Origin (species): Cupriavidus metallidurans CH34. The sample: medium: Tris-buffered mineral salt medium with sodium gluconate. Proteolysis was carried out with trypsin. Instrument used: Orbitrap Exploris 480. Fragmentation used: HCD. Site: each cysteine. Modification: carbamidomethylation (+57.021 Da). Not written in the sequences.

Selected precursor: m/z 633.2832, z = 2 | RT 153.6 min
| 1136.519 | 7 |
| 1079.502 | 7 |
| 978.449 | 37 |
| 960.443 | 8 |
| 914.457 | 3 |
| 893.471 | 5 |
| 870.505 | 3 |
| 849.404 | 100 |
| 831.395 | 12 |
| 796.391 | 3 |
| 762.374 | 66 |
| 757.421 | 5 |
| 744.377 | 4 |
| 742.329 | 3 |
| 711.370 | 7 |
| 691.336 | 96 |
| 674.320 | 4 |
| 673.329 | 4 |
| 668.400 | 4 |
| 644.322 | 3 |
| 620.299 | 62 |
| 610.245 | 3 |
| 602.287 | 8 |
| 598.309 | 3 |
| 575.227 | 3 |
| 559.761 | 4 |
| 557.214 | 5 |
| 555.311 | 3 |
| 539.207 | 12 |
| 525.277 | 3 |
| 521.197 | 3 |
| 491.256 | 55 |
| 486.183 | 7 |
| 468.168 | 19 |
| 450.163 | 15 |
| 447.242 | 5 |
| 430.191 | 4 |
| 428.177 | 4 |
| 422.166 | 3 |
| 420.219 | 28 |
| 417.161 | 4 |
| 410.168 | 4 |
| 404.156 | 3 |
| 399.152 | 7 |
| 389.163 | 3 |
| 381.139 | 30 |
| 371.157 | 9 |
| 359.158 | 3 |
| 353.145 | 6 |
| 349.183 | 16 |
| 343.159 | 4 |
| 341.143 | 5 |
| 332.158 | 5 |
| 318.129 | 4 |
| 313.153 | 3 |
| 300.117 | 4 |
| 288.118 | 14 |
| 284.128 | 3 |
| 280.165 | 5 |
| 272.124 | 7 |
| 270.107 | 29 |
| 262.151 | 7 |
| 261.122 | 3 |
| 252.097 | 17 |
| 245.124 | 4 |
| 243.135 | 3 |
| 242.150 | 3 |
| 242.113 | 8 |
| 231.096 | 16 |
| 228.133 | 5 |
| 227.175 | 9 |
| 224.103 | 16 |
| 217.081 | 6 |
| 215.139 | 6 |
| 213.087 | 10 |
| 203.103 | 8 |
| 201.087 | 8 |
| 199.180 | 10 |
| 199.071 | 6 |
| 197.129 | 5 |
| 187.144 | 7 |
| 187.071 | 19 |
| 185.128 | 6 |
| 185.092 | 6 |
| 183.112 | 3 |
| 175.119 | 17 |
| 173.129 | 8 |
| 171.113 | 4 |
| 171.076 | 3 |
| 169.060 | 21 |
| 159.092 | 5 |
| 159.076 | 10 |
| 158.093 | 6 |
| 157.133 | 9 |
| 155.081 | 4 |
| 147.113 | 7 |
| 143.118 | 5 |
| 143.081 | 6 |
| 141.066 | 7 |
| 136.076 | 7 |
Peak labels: 175.12 = y1; 262.15 = y2; 349.18 = y3; 420.22 = y4; 491.26 = y5; 620.30 = y6; 691.34 = y7; 762.37 = y8; 849.40 = y9; 978.45 = y10; 1079.50 = y11; 1136.52 = y12; 187.07 = b2; 288.12 = b3; 417.16 = b4; 575.23 = b6; 158.09 = y1-NH3; 245.12 = y2-NH3; 332.16 = y3-NH3; 602.29 = y6-H2O; 673.33 = y7-H2O; 831.40 = y9-H2O; 960.44 = y10-H2O; 559.76 = y12-H2O 2+; 169.06 = b2-H2O; 270.11 = b3-H2O; 399.15 = b4-H2O; 486.18 = b5-H2O; 557.21 = b6-H2O; 159.08 = a2; 389.16 = a4; 143.08 = internal AA; 199.07 = internal ES-H2O; 201.09 = internal AE; 203.10 = internal TE-CO; 213.09 = internal TE-H2O; 217.08 = internal ES; 231.10 = internal TE; 272.12 = internal AAE; 300.12 = internal TES-H2O; 318.13 = internal TES; 343.16 = internal AAEA; 359.16 = internal ESAA
Match: EGTESAAEAASSR (99%)
Formula: C48H80N16O24
Monoisotopic mass: 1264.5531 Da
Error: -1.0 ppm
Matched intensity: 68%
Bonds covered: 12 of 12
Protein match: DNA-directed RNA polymerase subunit alpha (rpoA, Q1LI63)
Protein positions: 231-243
Protein's organism: Cupriavidus metallidurans
Measured neutral mass: 1264.552 Da
Order taken from the database: none